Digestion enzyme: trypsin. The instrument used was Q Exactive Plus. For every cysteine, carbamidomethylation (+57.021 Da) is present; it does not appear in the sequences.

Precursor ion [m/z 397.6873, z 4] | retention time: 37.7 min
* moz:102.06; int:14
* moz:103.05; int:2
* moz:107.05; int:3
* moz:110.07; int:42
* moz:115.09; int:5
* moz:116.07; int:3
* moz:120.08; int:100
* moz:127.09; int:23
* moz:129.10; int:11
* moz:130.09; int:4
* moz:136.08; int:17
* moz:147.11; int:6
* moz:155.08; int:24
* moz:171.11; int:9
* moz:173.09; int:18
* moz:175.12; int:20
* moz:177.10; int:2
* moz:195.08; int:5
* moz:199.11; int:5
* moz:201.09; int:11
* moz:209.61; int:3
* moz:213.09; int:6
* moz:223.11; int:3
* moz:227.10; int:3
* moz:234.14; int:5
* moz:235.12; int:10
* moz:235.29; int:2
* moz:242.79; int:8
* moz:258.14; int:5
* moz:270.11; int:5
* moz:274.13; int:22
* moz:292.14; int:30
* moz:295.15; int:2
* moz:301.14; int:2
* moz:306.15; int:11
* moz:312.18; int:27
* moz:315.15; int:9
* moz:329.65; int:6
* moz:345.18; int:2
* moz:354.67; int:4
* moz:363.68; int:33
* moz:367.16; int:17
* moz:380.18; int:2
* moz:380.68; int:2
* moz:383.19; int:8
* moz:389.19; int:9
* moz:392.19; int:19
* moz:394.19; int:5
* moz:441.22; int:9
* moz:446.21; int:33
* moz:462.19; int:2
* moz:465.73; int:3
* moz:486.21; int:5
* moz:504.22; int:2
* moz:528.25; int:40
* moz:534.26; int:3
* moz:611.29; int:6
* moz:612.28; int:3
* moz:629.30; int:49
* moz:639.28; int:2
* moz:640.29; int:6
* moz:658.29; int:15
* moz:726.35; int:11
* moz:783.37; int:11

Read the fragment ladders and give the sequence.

Neutral precursor mass: 1586.720 Da, from m/z 397.6873 at charge 4+.

y series | from C-terminus | start H2O + H+ (19.018):
y1 175.12: +156.10 = R
y2 312.18: +137.06 = H
y3 441.22: +129.04 = E
y4 528.25: +87.03 = S
y5 629.30: +101.05 = T
y6 726.35: +97.05 = P
y7 783.37: +57.02 = G
Beyond the last y ion, up to the whole peptide (MH+): 804.36 = an unresolved gap

b series, read from the N-terminus, starting from a proton (1.007):
b2 155.08: +154.07 = tentatively G + P, order unknown
b3 292.14: +137.06 = H
b4 389.19: +97.05 = P
b5 446.21: +57.02 = G
b7 658.29: +212.08 = tentatively D + P, order unknown

From b 658.29, y 783.37 and the neutral mass: 147.07 = F

From these steps alone: <gap 154.07>HPG<gap 212.08>FGPTSEHR.

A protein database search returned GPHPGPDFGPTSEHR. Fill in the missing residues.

The gap of 154.07 is GP, calculated 154.074.
The gap of 212.08 is PD, calculated 212.080.
Its calculated mass is 1586.723 Da, and the precursor gives 1586.720.

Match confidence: 0.99
Peak annotations: 175.12 y1 +R | 312.18 y2 +H | 441.22 y3 +E | 528.25 y4 +S | 629.30 y5 +T | 315.15 y5 2+ | 726.35 y6 +P | 363.68 y6 2+ | 242.79 y6 3+ | 783.37 y7 +G | 392.19 y7 2+ | 465.73 y8 2+ +F | 155.08 b2 +GP | 292.14 b3 +H | 389.19 b4 +P | 446.21 b5 +G | 658.29 b7 +PD | 329.65 b7 2+ | 295.15 y2-NH3 | 611.29 y5-H2O | 306.15 y5-H2O 2+ | 354.67 y6-H2O 2+ | 383.19 y7-H2O 2+ | 274.13 b3-H2O | 640.29 b7-H2O | 127.09 a2 | 171.11 internal PT-CO | 199.11 internal PT | 213.09 internal PD | 235.12 internal PH | 270.11 internal GPD | 367.16 internal PGPD | 102.06 immonium E | 110.07 immonium H | 120.08 immonium F